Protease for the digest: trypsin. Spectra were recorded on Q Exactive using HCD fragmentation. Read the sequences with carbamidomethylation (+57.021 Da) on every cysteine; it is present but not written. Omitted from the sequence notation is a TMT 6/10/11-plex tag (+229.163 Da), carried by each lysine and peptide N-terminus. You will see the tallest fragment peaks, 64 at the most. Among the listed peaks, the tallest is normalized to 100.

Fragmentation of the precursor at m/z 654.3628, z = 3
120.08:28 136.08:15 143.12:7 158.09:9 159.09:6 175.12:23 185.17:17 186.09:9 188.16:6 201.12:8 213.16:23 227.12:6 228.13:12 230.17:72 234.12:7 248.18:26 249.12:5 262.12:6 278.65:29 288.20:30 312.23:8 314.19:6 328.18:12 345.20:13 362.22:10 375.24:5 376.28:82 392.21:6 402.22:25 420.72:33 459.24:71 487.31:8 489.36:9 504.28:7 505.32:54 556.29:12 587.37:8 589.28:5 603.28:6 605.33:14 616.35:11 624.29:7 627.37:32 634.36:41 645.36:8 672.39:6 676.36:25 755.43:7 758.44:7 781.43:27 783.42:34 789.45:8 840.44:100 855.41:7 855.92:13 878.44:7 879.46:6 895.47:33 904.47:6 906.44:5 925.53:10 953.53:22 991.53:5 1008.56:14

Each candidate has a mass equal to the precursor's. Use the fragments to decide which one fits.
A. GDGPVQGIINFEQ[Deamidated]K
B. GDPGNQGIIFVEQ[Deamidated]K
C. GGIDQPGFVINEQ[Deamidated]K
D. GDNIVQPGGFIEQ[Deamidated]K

A fits best. Matched b and y ion counts: 12 for A, 6 for B, 3 for C and 6 for D.

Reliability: confident
Labelled peaks:
120.08: immonium F
158.09: int(QG-CO)
186.09: int(QG)
228.13: int(VQ)
230.17: whole tag
234.12: int(NF-CO)
262.12: int(NF)
376.28: y1
402.22: b2
459.24: b3
487.31: y2-H2O
505.32: y2
556.29: b4
616.35: y3-H2O
634.36: y3
755.43: a6
781.43: y4
783.42: b6
840.44: b7
878.44: y5-NH3
895.47: y5
925.53: a8
953.53: b8
991.53: y6-NH3
1008.56: y6